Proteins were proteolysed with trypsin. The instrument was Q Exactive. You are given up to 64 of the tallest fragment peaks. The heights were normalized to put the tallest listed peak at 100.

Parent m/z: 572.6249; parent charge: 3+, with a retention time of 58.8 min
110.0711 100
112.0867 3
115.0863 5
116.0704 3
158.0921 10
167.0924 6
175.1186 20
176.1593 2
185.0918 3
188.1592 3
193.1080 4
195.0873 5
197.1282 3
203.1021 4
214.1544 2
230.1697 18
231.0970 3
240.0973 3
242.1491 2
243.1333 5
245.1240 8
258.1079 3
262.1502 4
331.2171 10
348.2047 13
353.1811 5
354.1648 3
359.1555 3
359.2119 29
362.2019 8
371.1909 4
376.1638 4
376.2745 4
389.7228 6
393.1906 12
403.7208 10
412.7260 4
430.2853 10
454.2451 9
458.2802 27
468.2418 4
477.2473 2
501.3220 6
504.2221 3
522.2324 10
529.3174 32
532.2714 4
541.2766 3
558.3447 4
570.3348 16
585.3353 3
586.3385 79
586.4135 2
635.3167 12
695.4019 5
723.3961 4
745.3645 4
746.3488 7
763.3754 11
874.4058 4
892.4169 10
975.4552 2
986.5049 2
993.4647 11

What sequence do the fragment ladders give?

For precursor m/z 572.6249 and charge 3+: neutral mass 1714.853 Da.

The y series is read from the C-terminus and starts from water plus a proton (19.018):
y1 175.1186: +156.1008 = R
y2 262.1502: +87.0316 = S
y3 393.1906: +131.0404 = M
y4 522.2324: +129.0418 = perhaps E
y5 635.3167: +113.0843 = L/I
y6 763.3754: +128.0587 = Q
y7 892.4169: +129.0415 = E
y8 993.4647: +101.0478 = T
The gap from the last y ion to the whole peptide (MH+) is 722.40, which corresponds to a gap, not read here

b series, reading in from the N-terminus, initial value a proton (1.007):
b1 359.2119: +358.2046 = E with the terminal +229.16
b2 458.2802: +99.0683 = V
b3 529.3174: +71.0372 = A
b4 586.3385: +57.0211 = G
b5 723.3961: +137.0576 = H

So far the sequence reads (+229.16)-EVAGHTEQL<129.0418>MSR, with masses in place of the unread parts. Leu and Ile weigh the same, so both are written L.

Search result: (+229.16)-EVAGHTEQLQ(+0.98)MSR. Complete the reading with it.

- Q(+0.98): calculated 129.043, observed 129.0418
Whole peptide: calculated 1714.851 Da, measured 1714.853.

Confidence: near certain
Fragment matches: y1 at 175.12, y2 at 262.15, y3 at 393.19, y4 at 522.23, y5 at 635.32, y6 at 763.38, y7 at 892.42, y8 at 993.46, b1 at 359.21, b2 at 458.28, b3 at 529.32, b4 at 586.34, b5 at 723.40, b5²⁺ at 362.20, b6²⁺ at 412.73, b7²⁺ at 477.25, b8²⁺ at 541.28, y1-NH3 at 158.09, y2-NH3 at 245.12, y3-NH3 at 376.16, y4-H2O at 504.22, y6-H2O at 745.36, y6-NH3 at 746.35, y7-H2O at 874.41, y8-H2O at 975.46, b6-H2O²⁺ at 403.72, b7-H2O²⁺ at 468.24, b8-H2O²⁺ at 532.27, a1 at 331.22, a2 at 430.29, a3 at 501.32, a4 at 558.34, a5 at 695.40, int(GH-CO) at 167.09, int(GH) at 195.09, int(TE-CO) at 203.10, int(QL-CO) at 214.15, int(TE) at 231.10, int(EQ-H2O) at 240.10, int(QL) at 242.15, int(LQ(+0.98)) at 243.13, int(EQ) at 258.11, int(EQL-H2O) at 353.18, int(TEQ) at 359.16, int(EQL) at 371.19, immonium H at 110.07, immonium R-NH3 at 112.09, tag ion at 230.17